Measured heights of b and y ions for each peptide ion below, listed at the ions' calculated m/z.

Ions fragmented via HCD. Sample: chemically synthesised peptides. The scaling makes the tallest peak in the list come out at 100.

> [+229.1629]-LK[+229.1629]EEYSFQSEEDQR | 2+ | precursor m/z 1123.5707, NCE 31
175.119	10	y1+
303.178	100	y2+
343.254	5	b1+
418.204	7	y3+
547.247	9	y4+
676.290	2	y5+
700.512	9	b2+
742.414	2	b8++
763.322	5	y6+
829.555	9	b3+
850.451	2	b10++
891.380	3	y7+
914.972	2	b11++
952.447	7	y13++
958.597	12	b4+
972.486	8	b12++
1036.515	6	b13++
1038.449	3	y8+
1121.661	7	b5+
1125.481	6	y9+
1208.693	4	b6+
1288.544	8	y10+
1355.761	5	b7+
1417.587	7	y11+
1483.820	4	b8+
1546.629	4	y12+
1699.894	3	b10+
1943.964	17	b12+

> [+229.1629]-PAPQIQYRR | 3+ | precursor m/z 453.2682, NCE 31
166.114	3	y2++
175.119	71	y1+
247.645	3	y3++
311.675	5	y4++
331.220	2	y2+
368.217	10	y5++
398.260	100	b2+
432.246	6	y6++
480.772	22	y7++
494.283	10	y3+
516.291	9	y8++
592.343	36	b8++
622.342	16	y4+
623.371	61	b4+
735.426	8	y5+
736.456	12	b5+
864.514	3	b6+
960.537	4	y7+

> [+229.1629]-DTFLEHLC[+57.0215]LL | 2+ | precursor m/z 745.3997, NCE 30
345.197	5	b1+
405.217	13	y3+
486.753	86	b6++
518.301	4	y4+
543.295	40	b7++
593.313	6	b3+
623.310	100	b8++
655.360	6	y5+
679.852	43	b9++
706.397	9	b4+
835.440	42	b5+
972.499	19	b6+
1044.555	3	y8+
1085.583	10	b7+

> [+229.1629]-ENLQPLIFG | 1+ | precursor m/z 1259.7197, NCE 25
359.213	3	b1+
473.256	5	b2+
546.329	6	y5+
586.340	13	b3+
674.387	2	y6+
714.398	100	b4+
811.451	3	b5+
924.535	21	b6+
1037.619	39	b7+
1184.688	16	b8+

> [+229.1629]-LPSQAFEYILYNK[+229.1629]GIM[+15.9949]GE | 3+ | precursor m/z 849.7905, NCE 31
148.060	3	y1+
205.082	5	y2+
343.254	31	b1+
352.117	68	y3+
522.223	20	y5+
578.797	10	y8++
655.398	22	b4+
726.435	75	b5+
873.503	18	b6+
879.481	26	y6+
993.524	41	y7+
1002.546	100	b7+
1013.574	95	b13++
1042.085	25	b14++
1098.627	31	b15++
1156.587	47	y8+
1165.609	59	b8+
1269.671	28	y9+
1278.693	17	b9+
1382.755	6	y10+
1391.777	7	b10+

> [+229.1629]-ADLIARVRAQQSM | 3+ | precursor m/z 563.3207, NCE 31
150.058	21	y1+
237.090	28	y2+
365.149	4	y3+
416.234	66	b2+
435.274	12	b6++
484.808	3	b7++
529.318	30	b3+
580.322	3	y10++
598.377	8	b9++
636.864	100	y11++
642.402	10	b4+
662.407	7	b10++
694.377	5	y12++
713.440	2	b5+
720.346	3	y6+

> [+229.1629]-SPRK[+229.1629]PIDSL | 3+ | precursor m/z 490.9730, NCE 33
132.102	67	y1+
219.134	67	y2+
285.682	33	b3++
317.202	67	b1+
464.311	100	b4++
544.298	67	y5+
577.858	67	y8++

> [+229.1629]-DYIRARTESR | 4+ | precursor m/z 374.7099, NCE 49
175.119	35	y1+
262.151	49	y2+
324.675	2	y5++
330.193	1	y8+++
345.197	100	b1+
360.193	6	y6++
384.548	1	y9+++
389.226	4	b4++
391.194	7	y3+
492.241	7	y4+
508.260	14	b2+
621.345	2	b3+

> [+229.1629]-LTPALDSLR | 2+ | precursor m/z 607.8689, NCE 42
175.119	65	y1+
288.203	7	y2+
343.254	57	b1+
375.235	100	y3+
386.222	2	y7++
444.302	45	b2+
490.262	6	y4+
603.346	4	y5+
612.392	39	b4+
674.383	4	y6+
725.476	8	b5+
771.436	28	y7+
840.503	24	b6+
872.484	12	y8+
927.535	8	b7+

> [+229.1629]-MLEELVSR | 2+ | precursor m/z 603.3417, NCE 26
175.119	1	y1+
262.151	1	y2+
361.211	1	b1+
366.698	1	y6++
474.303	1	y4+
603.337	100	b3+
732.380	1	b4+
845.464	1	b5+
944.532	1	b6+
1031.564	1	b7+

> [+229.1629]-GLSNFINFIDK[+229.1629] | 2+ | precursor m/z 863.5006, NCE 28
287.192	7	b1+
376.276	100	y1+
400.276	17	b2+
487.308	10	b3+
491.303	20	y2+
601.351	9	b4+
604.387	9	y3+
748.419	17	b5+
751.455	8	y4+
861.503	22	b6+
865.498	23	y5+
975.546	10	b7+
978.582	10	y6+
1122.615	9	b8+
1125.651	5	y7+
1235.699	8	b9+
1239.693	6	y8+
1326.725	8	y9+
1350.725	41	b10+

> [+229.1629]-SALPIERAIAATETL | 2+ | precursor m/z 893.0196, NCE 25
132.102	2	y1+
233.150	9	y2+
317.202	12	b1+
362.192	3	y3+
388.239	19	b2+
463.240	4	y4+
498.806	4	b7++
501.323	69	b3+
590.866	15	b9++
605.314	6	y6+
626.385	15	b10++
661.903	24	b11++
712.427	23	b12++
776.948	100	b13++
827.472	90	b14++
840.503	11	b6+
945.536	12	y9+
996.604	3	b7+
1067.641	3	b8+
1074.579	3	y10+
1180.725	10	b9+
1251.762	6	b10+
1284.716	45	y12+
1322.799	6	b11+
1397.800	7	y13+
1468.837	6	y14+
1552.890	3	b13+

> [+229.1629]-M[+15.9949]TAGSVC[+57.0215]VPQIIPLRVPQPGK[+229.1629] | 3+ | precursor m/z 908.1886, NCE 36
376.276	21	y1+
377.206	14	b1+
478.253	7	b2+
530.350	68	y3+
549.290	7	b3+
606.312	4	b4+
610.887	32	y9++
667.430	14	y10++
693.344	11	b5+
723.972	4	y11++
755.461	54	y5+
792.412	14	b6+
836.527	100	y13++
854.530	11	y6+
886.061	11	y14++
966.077	21	y15++
1010.631	4	y7+
1015.611	14	y16++
1051.511	32	b8+
1059.127	11	y17++
1087.638	21	y18++
1097.108	4	b18++
1123.156	64	y19++
1173.680	29	y20++
1220.768	68	y9+
1333.852	18	y10+
1446.936	7	y11+
1574.994	4	y12+
1672.047	43	y13+

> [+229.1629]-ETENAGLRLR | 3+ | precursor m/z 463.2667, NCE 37
175.119	53	y1+
222.656	1	y3++
279.198	3	y4++
288.203	22	y2+
307.708	6	y5++
343.227	12	y6++
359.213	33	b1+
400.248	29	y7++
444.304	4	y3+
460.260	69	b2+
464.770	7	y8++
515.294	44	y9++
550.799	26	b8++
557.388	3	y4+
589.303	100	b3+
614.410	13	y5+
685.447	8	y6+
703.346	64	b4+
774.383	7	b5+
799.490	8	y7+
831.405	16	b6+
928.532	4	y8+
944.489	5	b7+
1029.580	7	y9+